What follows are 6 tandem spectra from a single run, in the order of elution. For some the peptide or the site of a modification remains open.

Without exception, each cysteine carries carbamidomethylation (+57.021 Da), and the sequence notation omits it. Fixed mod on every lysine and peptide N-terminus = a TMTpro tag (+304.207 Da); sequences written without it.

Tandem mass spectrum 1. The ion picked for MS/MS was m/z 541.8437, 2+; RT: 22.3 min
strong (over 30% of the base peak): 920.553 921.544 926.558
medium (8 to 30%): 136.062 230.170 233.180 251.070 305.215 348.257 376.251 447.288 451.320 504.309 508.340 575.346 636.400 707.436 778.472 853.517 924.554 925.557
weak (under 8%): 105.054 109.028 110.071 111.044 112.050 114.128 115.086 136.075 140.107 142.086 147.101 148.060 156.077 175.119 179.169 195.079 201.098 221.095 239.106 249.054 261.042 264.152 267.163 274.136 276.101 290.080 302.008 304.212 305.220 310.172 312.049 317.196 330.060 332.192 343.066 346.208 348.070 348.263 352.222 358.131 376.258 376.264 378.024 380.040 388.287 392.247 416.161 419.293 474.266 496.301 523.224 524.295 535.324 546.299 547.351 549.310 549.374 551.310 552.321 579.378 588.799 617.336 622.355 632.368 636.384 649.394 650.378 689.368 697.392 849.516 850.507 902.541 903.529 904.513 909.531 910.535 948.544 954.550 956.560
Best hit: unknown
Precursor neutral mass: 1081.673 Da

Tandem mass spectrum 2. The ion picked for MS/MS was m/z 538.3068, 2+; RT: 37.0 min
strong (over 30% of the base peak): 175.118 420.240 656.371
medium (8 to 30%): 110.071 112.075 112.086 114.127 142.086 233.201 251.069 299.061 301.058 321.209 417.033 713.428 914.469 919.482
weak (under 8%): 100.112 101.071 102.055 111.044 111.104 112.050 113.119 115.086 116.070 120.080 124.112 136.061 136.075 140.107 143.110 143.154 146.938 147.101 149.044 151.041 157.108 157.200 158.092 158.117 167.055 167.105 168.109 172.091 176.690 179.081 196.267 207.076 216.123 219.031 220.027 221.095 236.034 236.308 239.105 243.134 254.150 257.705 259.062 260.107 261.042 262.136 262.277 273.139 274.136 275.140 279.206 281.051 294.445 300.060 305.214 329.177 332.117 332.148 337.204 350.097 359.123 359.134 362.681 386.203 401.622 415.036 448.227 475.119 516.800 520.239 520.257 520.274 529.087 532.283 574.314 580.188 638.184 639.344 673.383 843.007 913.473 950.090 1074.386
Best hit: unknown
Precursor neutral mass: 1074.599 Da

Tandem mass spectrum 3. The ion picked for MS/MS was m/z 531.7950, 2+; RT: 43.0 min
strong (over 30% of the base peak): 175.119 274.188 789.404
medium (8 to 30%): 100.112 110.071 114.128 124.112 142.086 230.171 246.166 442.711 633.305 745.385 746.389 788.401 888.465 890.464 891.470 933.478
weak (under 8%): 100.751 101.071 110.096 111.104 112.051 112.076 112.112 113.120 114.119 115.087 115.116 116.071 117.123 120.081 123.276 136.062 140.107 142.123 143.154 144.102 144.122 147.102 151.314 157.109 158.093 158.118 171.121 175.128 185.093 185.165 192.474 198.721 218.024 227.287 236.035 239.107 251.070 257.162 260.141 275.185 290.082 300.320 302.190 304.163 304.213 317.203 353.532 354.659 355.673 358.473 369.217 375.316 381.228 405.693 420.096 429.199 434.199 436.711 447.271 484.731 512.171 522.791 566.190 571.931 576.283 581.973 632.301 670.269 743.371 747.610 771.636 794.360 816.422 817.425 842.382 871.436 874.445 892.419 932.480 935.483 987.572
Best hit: not identified
Precursor neutral mass: 1061.575 Da

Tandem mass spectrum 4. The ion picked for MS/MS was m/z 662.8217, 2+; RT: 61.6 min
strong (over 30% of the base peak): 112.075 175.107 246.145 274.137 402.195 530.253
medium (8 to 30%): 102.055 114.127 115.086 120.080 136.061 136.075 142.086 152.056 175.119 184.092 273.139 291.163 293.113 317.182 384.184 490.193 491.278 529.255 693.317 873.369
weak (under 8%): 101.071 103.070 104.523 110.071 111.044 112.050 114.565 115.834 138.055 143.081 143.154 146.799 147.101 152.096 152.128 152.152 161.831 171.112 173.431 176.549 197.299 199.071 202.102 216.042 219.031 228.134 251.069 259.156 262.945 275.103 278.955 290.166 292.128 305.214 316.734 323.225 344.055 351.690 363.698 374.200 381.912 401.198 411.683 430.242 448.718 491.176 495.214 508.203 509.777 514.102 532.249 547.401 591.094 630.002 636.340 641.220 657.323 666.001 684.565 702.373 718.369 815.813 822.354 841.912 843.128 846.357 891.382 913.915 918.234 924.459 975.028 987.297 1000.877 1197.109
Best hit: no reliable match
Precursor neutral mass: 1323.629 Da

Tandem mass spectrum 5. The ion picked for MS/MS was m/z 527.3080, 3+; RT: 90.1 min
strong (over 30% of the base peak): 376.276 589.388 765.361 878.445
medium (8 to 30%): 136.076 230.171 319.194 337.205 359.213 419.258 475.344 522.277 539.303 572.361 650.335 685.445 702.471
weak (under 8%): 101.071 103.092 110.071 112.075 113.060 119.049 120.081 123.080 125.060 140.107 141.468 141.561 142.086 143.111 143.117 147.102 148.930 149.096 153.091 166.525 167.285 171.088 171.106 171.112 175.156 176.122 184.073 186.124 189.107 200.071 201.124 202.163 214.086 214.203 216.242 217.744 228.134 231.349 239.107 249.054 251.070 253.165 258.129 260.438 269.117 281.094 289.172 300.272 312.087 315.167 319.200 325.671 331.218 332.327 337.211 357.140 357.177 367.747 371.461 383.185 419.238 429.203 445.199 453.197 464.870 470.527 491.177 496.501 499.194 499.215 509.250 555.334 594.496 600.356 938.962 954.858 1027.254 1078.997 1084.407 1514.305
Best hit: no confident match
Precursor neutral mass: 1578.902 Da

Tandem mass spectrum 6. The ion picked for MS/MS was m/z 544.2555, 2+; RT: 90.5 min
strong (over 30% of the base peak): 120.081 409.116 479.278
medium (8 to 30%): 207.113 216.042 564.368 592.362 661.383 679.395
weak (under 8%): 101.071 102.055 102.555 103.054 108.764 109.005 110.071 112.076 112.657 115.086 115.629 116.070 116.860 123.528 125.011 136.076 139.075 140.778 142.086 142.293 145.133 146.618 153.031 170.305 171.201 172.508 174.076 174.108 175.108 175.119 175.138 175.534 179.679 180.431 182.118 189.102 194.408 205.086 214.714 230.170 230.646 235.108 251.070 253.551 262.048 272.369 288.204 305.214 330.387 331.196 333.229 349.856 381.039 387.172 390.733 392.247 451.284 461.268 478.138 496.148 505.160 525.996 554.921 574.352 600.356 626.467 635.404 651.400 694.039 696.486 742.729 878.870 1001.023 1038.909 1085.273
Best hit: unknown
Precursor neutral mass: 1086.496 Da

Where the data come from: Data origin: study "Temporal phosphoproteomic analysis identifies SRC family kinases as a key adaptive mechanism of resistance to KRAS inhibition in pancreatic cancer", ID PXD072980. The sample is from Homo sapiens. Experimental condition: material: pancreatic cancer cells. The digest was prepared with trypsin. Instrument: Orbitrap Exploris 480; fragmentation: HCD.